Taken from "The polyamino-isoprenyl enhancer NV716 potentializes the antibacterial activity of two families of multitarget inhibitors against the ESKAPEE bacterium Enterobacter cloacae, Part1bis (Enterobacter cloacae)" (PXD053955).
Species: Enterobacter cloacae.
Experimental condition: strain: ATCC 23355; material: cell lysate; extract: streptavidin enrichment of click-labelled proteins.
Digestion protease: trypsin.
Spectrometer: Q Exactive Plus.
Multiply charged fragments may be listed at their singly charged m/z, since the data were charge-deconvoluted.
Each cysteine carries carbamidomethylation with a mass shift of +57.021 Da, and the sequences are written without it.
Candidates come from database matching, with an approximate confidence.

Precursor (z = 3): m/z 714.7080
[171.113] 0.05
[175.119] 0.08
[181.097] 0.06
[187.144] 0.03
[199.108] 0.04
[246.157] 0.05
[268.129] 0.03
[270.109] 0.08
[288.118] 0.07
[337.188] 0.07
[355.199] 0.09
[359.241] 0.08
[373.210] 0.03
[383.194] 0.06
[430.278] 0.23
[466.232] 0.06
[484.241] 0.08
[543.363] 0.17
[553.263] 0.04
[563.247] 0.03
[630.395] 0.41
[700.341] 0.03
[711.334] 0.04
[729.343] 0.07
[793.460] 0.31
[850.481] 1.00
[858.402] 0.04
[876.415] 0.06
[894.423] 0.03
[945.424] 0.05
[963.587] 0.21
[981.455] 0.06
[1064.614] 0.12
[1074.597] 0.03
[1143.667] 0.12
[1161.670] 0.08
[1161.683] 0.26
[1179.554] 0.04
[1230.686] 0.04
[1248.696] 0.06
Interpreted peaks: 175.119: y1 | 246.157: y2 | 359.241: y3 | 430.278: y4 | 543.363: y5 | 630.395: y6 | 793.460: y7 | 850.481: y8 | 1064.614: y10 | 1161.670: y11 | 1248.696: y12 | 288.118: b3 | 894.423: b9 | 981.455: b10 | 1179.554: b12 | 1230.686: y12-H2O | 270.109: b3-H2O | 383.194: b4-H2O | 484.241: b5-H2O | 729.343: b8-H2O | 876.415: b9-H2O | 171.113: internal LG | 181.097: internal PT-H2O | 199.108: internal PT | 373.210: internal GTIT
Top candidate: EGTITSGTFSPTLGYSIALAR - very high
Mods: none | Theoretical neutral mass: 2141.1004 Da | Share of listed intensity explained: 75% | Bonds covered: 13 of 20 | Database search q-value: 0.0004 | Protein match: Aminomethyltransferase (gcvT, A0A7H8UD91) | Location: 309-329 | Taxon: Enterobacter cloacae | Neutral mass: 2141.102 Da | Order taken from the database: E1-T3, I4-F9